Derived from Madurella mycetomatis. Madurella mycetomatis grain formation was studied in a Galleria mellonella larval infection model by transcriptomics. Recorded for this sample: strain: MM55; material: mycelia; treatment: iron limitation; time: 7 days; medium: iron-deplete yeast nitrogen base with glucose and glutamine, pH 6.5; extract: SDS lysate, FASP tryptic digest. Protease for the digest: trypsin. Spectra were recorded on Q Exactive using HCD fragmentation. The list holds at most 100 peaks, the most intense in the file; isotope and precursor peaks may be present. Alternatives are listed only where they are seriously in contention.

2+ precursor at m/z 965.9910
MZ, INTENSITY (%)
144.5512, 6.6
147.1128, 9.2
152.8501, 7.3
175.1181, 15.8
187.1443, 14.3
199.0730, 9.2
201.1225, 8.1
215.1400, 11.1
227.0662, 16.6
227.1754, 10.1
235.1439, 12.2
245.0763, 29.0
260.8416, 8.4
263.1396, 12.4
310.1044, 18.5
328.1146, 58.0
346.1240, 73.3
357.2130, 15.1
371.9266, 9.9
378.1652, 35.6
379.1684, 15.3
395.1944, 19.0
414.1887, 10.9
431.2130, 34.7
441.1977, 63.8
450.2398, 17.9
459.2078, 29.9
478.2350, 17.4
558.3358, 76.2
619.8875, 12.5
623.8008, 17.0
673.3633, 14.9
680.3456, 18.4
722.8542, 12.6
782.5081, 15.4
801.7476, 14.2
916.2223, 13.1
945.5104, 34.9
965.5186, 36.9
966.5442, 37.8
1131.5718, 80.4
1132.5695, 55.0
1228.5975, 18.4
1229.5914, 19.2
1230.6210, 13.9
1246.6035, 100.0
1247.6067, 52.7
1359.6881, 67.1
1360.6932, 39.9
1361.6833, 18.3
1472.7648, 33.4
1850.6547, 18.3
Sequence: EDTIILN[+0.9840]GEGSKDAIAQR
Match confidence: 99%
Mods: deamidation on N7; Chemical formula: C80H135N23O32; Monoisotopic mass: 1929.9643 Da; Precursor error: +1.6 ppm; Share of listed intensity explained: 70%; Cleavages seen: 10 of 17; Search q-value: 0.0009; Organism: Madurella mycetomatis; Precursor neutral mass: 1929.967 Da; Order taken from the database: E1-D2, G8-E9, G10-K12, A14-Q17
Fragment assignments: y1 at 175.12, internal TI-CO at 187.14, internal TI at 215.14, b2-H2O at 227.07, internal II at 227.18, b2 at 245.08, b3-H2O at 328.11, b3 at 346.12, a4 at 431.21, b4-H2O at 441.20, b4 at 459.21, y5 at 558.34, y12^2+ at 623.80, y6 at 673.36, y13^2+ at 680.35, y9 at 945.51, y11 at 1131.57, y11 13C at 1132.57, y12-H2O at 1228.60, y12-H2O 13C at 1229.59, y12 at 1246.60, y12 13C at 1247.61, y13 at 1359.69, y13 13C at 1360.69, y14 at 1472.76